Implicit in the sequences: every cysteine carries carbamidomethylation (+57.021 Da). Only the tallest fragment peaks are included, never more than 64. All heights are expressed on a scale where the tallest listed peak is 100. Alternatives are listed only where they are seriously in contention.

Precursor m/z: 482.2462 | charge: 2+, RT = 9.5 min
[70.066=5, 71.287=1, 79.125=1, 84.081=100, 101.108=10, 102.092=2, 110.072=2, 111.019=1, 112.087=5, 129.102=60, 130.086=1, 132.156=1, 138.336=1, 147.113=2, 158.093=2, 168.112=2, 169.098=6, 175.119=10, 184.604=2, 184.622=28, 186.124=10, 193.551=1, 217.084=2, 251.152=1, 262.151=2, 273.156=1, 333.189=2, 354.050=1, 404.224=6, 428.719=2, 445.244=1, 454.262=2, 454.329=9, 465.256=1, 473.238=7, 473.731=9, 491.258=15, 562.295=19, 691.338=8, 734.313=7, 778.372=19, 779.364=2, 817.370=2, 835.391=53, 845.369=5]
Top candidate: KGSEASAASR
Confidence: 99%
Competing matches: none in contention
Molecular formula: C37H66N14O16
Precursor error: -0.3 ppm
Intensity explained: 67%
Protein match: Huntingtin (HTT, P42858)
Measured neutral mass: 962.478 Da
Annotation:
[70.066=5 none, 71.287=1 none, 79.125=1 none, 84.081=100 imm(K-NH3), 101.108=10 a1, 102.092=2 none, 110.072=2 none, 111.019=1 none, 112.087=5 imm(R-NH3), 129.102=60 none, 130.086=1 none, 132.156=1 none, 138.336=1 none, 147.113=2 none, 158.093=2 y1-NH3, 168.112=2 b2-H2O, 169.098=6 b2-NH3, 175.119=10 y1, 184.604=2 none, 184.622=28 none, 186.124=10 b2, 193.551=1 none, 217.084=2 int(SE), 251.152=1 none, 262.151=2 y2, 273.156=1 b3, 333.189=2 y3, 354.050=1 none, 404.224=6 y4, 428.719=2 none, 445.244=1 a5, 454.262=2 none, 454.329=9 none, 465.256=1 none, 473.238=7 b5, 473.731=9 parent-NH3 2+, 491.258=15 y5, 562.295=19 y6, 691.338=8 y7, 734.313=7 none, 778.372=19 y8, 779.364=2 none, 817.370=2 none, 835.391=53 y9, 845.369=5 none]

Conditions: Sample: Homo sapiens. Sample conditions: material: high-grade serous ovarian tumour tissue; clinical group: high-grade serous ovarian cancer. The protein sample was treated with trypsin for digestion. Fragmented using HCD.